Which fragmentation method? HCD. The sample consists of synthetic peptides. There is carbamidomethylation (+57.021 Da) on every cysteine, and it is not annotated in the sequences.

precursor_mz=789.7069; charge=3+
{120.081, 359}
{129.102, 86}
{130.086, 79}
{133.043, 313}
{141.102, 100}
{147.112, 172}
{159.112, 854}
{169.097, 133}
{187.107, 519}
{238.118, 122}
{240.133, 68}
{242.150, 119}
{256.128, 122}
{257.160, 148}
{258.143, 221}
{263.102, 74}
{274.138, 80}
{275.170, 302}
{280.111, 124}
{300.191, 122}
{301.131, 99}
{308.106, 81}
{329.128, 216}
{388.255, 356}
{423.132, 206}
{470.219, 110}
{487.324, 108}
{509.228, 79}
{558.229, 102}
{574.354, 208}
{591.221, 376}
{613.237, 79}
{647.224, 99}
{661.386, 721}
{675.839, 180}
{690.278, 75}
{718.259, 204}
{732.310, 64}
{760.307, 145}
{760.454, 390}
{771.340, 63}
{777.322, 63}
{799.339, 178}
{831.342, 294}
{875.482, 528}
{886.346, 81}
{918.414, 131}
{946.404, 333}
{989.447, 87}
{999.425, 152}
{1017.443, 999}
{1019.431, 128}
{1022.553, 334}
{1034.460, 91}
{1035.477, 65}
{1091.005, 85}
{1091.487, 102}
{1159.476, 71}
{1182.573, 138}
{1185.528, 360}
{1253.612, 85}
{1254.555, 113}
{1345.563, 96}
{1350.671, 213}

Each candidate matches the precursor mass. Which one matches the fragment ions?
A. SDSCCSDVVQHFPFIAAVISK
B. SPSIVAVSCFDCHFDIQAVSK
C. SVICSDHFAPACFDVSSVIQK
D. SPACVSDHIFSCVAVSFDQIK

Answer C: SVICSDHFAPACFDVSSVIQK. Matched b and y ions stand at 2 for A, 2 for B, 23 for C and 4 for D.

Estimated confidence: near certain, 99%
Marked peaks:
120.081,immonium F
129.102,y1-H2O
130.086,y1-NH3
133.043,immonium C(cam)
147.112,y1
159.112,a2
169.097,b2-H2O
187.107,b2
240.133,internal-APA
242.150,internal-IQ
256.128,internal-VSS-H2O
257.160,y2-H2O
258.143,y2-NH3
263.102,internal-FD
274.138,internal-VSS
275.170,y2
280.111,internal-CF-CO
300.191,b3
308.106,internal-CF
329.128,internal-PAC
388.255,y3
423.132,internal-CFD
487.324,y4
509.228,b9(2+)
574.354,y5
591.221,internal-PACFD
661.386,y6
675.839,y12(2+)
760.454,y7
771.340,a7
799.339,b7
875.482,y8
918.414,a8
946.404,b8
989.447,a9
999.425,b9-H2O
1017.443,b9
1022.553,y9
1034.460,y18(2+)
1091.005,y19(2+)
1182.573,y10
1185.528,b11
1253.612,y11
1345.563,b12
1350.671,y12